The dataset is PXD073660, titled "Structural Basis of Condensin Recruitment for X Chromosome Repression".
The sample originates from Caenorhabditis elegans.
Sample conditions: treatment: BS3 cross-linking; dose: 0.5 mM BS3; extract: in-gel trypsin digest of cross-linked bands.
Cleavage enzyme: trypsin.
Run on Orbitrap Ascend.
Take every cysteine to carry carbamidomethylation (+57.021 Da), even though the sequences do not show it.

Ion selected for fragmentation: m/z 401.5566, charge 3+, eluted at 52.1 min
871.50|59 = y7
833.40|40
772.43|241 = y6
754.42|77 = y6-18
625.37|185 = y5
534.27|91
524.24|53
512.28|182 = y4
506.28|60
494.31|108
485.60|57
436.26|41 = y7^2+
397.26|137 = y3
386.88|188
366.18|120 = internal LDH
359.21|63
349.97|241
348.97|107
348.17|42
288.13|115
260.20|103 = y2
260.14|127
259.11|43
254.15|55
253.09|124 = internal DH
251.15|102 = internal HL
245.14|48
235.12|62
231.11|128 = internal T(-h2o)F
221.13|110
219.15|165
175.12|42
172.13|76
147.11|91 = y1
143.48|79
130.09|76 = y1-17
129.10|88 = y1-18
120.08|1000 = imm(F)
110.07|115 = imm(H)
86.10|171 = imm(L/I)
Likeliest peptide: TT(-h2o)FVFLDHLK
Reliability: 45%
Next best: T(-h2o)TFVFLDHLK (confidence 45%)